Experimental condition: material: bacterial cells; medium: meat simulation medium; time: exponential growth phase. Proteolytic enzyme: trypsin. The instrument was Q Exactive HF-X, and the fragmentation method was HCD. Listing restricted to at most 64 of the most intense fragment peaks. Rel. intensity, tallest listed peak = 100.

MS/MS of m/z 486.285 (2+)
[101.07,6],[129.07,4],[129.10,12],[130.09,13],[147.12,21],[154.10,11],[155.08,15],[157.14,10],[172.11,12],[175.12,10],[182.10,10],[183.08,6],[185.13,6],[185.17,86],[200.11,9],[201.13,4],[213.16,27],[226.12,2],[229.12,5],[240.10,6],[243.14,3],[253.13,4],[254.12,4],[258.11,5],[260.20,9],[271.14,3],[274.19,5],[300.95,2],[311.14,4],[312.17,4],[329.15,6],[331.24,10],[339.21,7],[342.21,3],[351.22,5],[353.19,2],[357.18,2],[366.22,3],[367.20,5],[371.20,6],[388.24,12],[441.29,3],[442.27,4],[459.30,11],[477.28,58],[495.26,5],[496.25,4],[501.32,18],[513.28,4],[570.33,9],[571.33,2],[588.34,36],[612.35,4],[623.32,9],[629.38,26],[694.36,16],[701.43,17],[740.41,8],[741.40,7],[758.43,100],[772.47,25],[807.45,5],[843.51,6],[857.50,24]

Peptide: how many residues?
A total of 9 residues.

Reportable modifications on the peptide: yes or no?
No.

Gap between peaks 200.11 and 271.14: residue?
The residue matching the gap of 71.03 is alanine (A), residue mass 71.04.

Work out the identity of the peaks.
147.12 y1 +K, 260.20 y2 +L, 331.24 y3 +A, 459.30 y4 +Q, 588.34 y5 +E, 701.43 y6 +L, 351.22 y6++, 772.47 y7 +A, 843.51 y8 +A, 200.11 b2 +QA, 271.14 b3 +A, 513.28 b5 +LE, 129.10 y1-H2O, 130.09 y1-NH3, 441.29 y4-H2O, 442.27 y4-NH3, 570.33 y5-H2O, 182.10 b2-H2O, 183.08 b2-NH3, 253.13 b3-H2O, 254.12 b3-NH3, 366.22 b4-H2O, 367.20 b4-NH3, 495.26 b5-H2O, 496.25 b5-NH3, 623.32 b6-H2O, 694.36 b7-H2O, 807.45 b8-H2O, 101.07 a1, 172.11 a2, 477.28 parent-H2O++, 157.14 AL-CO internal, 185.13 AL internal, 240.10 EQ-H2O internal, 243.14 LE internal, 258.11 EQ internal, 311.14 EQA-H2O internal, 329.15 EQA internal

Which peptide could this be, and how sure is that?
{"QAALEQALK": "high, 99%"}
Another precursor seems to contribute: IVEQLNVR, 2+, precursor 485.79. Ions: 175.12 y1, 213.16 b2, 274.19 y2, 342.21 b3, 388.24 y3, 501.32 y4, 629.38 y5, 758.43 y6, 857.50 y7